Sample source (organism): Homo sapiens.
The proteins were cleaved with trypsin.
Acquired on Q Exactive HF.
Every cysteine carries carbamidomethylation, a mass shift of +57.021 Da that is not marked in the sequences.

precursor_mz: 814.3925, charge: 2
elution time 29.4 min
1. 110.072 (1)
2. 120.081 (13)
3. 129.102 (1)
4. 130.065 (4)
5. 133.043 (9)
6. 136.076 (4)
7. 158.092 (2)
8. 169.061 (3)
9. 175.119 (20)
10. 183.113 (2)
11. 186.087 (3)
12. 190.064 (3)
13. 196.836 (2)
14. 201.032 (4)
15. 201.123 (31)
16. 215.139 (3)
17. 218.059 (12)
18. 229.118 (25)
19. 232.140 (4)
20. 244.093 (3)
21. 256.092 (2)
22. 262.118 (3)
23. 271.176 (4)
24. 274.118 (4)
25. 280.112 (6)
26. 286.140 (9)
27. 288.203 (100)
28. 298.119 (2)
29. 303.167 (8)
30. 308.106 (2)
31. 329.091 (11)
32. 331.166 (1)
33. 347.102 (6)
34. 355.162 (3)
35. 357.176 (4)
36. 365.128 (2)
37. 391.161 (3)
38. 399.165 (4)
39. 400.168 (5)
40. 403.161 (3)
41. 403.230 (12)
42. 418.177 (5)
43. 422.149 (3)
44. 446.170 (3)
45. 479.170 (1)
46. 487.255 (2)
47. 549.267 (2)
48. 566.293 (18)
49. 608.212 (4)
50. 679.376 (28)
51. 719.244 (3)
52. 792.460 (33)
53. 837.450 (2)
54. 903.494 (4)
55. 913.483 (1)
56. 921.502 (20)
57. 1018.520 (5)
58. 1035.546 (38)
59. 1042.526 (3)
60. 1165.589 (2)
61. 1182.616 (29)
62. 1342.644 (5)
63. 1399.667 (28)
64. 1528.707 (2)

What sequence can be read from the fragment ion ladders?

The precursor, m/z 814.3925 with charge state 2+, has neutral mass 1626.770 Da.

y series, C-terminal end first, starting from the mass of water plus a proton (19.018):
y1 175.119: +156.101 = R
y2 288.203: +113.084 = L/I
y3 403.230: +115.027 = D
y4 566.293: +163.063 = Y
y5 679.376: +113.083 = L/I
y6 792.460: +113.084 = L/I
y7 921.502: +129.042 = perhaps E
y8 1035.546: +114.044 = N
y9 1182.616: +147.070 = F
y10 1342.644: +160.028 = C(+57.02)
y11 1399.667: +57.023 = G
y12 1528.707: +129.040 = E
Gap from the last y ion to MH+: 99.07 = V

With a proton (1.007) as the starting point, the b ladder from the N-terminus reads:
b2 229.118: +228.111 = a gap, perhaps D + L/I, or E + V, or M + P
b3 286.140: +57.022 = G
b4 446.170: +160.030 = C(+57.02)

Putting the steps together: VEGCFN[129.042 Da]LLYDLR. This is not a full sequence. L = Leu or Ile.

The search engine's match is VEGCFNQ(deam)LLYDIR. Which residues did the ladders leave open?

Gap 129.042 -> Q(deam) (129.043)
The whole peptide comes to 1626.771 Da, against 1626.770 measured.

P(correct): 99%
Identified fragments: 175.12 [y1] | 288.20 [y2] | 403.23 [y3] | 566.29 [y4] | 679.38 [y5] | 792.46 [y6] | 921.50 [y7] | 1035.55 [y8] | 1182.62 [y9] | 1342.64 [y10] | 1399.67 [y11] | 1528.71 [y12] | 229.12 [b2] | 286.14 [b3] | 446.17 [b4] | 158.09 [y1-NH3] | 271.18 [y2-NH3] | 549.27 [y4-NH3] | 903.49 [y7-H2O] | 1018.52 [y8-NH3] | 1165.59 [y9-NH3] | 201.12 [a2] | 418.18 [a4] | 190.06 [int(GC-CO)] | 218.06 [int(GC)] | 244.09 [int(NQ(deam))] | 262.12 [int(FN)] | 280.11 [int(CF-CO)] | 308.11 [int(CF)] | 329.09 [int(EGC-H2O)] | 347.10 [int(EGC)] | 357.18 [int(NQ(deam)L)] | 365.13 [int(GCF)] | 391.16 [int(FNQ(deam))] | 422.15 [int(CFN)] | 479.17 [int(GCFN)] | 120.08 [imm. F] | 133.04 [imm. C(cam)] | 136.08 [imm. Y]